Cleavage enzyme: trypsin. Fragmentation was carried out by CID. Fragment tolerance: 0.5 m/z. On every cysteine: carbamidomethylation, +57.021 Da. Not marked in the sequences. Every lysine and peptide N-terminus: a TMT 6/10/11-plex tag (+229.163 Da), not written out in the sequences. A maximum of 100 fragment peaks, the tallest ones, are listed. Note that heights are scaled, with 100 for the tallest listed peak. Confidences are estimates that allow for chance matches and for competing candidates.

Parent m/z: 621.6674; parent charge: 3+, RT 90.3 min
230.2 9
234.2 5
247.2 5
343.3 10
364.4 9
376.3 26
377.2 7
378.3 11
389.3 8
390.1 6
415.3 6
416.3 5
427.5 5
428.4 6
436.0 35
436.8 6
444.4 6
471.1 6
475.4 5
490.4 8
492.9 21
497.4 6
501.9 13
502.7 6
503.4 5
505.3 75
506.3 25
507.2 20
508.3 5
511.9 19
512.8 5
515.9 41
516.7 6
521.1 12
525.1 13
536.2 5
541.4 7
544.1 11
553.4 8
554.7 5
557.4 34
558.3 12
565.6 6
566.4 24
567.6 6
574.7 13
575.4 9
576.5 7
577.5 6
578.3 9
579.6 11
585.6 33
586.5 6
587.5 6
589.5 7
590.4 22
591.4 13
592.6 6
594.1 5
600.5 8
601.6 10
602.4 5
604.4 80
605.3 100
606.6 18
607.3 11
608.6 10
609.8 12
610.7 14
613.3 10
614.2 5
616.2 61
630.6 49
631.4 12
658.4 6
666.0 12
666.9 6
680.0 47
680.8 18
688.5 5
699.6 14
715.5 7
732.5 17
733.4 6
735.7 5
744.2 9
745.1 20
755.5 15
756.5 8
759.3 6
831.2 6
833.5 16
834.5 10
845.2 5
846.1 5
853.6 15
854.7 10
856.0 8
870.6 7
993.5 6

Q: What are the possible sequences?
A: {"FQLHDCTQVEK": "firm, 99%"}

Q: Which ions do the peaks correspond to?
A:
604.4 y3
505.3 y2 or b2
630.6 b8^2
680.0 y9^2 or b9^2
515.9 b6^2
436.0 b5^2
557.4 b7-H2O^2
376.3 y1
566.4 b7^2
590.4 a3
732.5 y4
833.5 y5
755.5 b4
378.3 b4^2
834.5 y5 isotope
744.2 y10^2 or b10^2
756.5 b4 isotope
870.6 b5
733.4 y4 isotope
993.5 y6
497.4 y6^2

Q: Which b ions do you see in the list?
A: b4, b5, b6, b7 and b8.

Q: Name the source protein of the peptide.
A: Receptor-type tyrosine-protein phosphatase C (PTPRC, P08575), residues 306 to 316.